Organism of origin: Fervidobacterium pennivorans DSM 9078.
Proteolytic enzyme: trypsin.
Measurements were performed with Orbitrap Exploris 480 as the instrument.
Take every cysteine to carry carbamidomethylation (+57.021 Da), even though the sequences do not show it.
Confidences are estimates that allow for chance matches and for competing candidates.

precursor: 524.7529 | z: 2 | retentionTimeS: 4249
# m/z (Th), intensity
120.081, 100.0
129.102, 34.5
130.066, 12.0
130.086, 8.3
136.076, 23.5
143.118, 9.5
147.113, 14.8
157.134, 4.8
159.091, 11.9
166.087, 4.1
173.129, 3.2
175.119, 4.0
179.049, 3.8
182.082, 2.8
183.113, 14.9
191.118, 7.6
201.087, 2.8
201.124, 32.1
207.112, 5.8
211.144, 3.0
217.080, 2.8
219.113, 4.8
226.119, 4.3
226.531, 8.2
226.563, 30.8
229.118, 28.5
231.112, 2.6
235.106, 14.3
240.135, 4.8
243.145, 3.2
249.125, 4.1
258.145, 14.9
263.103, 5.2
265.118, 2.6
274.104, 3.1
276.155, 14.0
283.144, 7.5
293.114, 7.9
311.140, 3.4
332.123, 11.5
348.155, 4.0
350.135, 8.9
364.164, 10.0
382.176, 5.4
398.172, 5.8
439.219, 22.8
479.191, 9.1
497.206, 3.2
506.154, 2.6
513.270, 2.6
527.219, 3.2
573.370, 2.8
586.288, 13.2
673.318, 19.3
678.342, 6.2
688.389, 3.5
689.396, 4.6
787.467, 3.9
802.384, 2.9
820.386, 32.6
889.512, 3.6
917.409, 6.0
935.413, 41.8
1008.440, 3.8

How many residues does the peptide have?
Its length is 8 residues.

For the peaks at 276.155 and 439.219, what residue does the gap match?
The two peaks differ by 163.064; this matches tyrosine (Y), residue mass 163.063.

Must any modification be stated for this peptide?
No, there is none to report.

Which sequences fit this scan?
#1 IDFSFYEK (confident, 99%)

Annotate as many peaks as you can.
147.113 (y1) | 276.155 (y2) | 439.219 (y3) | 586.288 (y4) | 673.318 (y5) | 820.386 (y6) | 935.413 (y7) | 229.118 (b2) | 129.102 (y1-H2O) | 130.086 (y1-NH3) | 258.145 (y2-H2O) | 917.409 (y7-H2O) | 201.124 (a2) | 207.112 (internal-FS-CO) | 235.106 (internal-FS) | 263.103 (internal-DF) | 265.118 (internal-YE-CO) | 283.144 (internal-FY-CO) | 293.114 (internal-YE) | 311.140 (internal-FY) | 332.123 (internal-DFS-H2O) | 350.135 (internal-DFS) | 364.164 (internal-FSF-H2O) | 382.176 (internal-FSF) | 398.172 (internal-SFY) | 497.206 (internal-DFSF) | 120.081 (imm(F)) | 136.076 (imm(Y))

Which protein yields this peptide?
DNA repair protein RecN (Ferpe_1128, H9UCI6), residues 360 to 367.

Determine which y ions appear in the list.
y1, y2, y3, y4, y5, y6 and y7.

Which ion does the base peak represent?
For m/z 120.081, the assignment is imm(F): the immonium ion of phenylalanine.